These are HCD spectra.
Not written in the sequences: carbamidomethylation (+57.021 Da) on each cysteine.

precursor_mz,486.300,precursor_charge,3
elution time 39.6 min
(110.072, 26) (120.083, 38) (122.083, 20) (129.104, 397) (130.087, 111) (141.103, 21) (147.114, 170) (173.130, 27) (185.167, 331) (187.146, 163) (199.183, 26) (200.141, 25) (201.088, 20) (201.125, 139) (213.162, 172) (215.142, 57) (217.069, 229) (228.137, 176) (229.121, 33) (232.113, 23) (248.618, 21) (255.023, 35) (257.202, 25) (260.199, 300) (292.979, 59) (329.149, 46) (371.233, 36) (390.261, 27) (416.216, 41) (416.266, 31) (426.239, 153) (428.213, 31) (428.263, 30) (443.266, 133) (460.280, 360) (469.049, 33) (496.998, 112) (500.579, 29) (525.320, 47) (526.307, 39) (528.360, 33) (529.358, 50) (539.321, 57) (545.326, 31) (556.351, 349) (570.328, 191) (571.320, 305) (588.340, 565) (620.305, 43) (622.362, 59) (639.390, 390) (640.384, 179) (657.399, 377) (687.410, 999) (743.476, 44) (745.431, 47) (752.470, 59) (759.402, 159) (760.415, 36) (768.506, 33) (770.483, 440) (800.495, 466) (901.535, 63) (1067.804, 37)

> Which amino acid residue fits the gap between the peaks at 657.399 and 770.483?
Between the peaks lies a gap of 113.084, matching leucine or isoleucine (L/I), for which the residue mass is 113.084.

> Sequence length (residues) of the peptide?
Its length is 13 residues.

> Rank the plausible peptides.
KISNLTIVQAEIK, confident, 99%

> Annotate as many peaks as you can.
mz,ion
147.114,y1
260.199,y2
460.280,y4
588.340,y5
687.410,y6
800.495,y7
443.266,b4
556.351,b5
657.399,b6
770.483,b7
129.104,y1-18
130.087,y1-17
371.233,y3-18
570.328,y5-18
571.320,y5-17
426.239,b4-17
539.321,b5-17
639.390,b6-18
752.470,b7-18
173.130,internal IS-28
185.167,internal IV-28
187.146,internal LT-28
200.141,internal NL-28
201.088,internal AE
201.125,internal IS
213.162,internal IV
215.142,internal LT
228.137,internal NL
329.149,internal QAE
416.216,internal SNLT

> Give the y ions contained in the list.
y1, y2, y4, y5, y6 and y7.

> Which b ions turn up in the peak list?
b4, b5, b6 and b7.

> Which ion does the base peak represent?
The identity of the m/z 687.410 peak is y6: the last 6 residues (VQAEIK), charge 1+.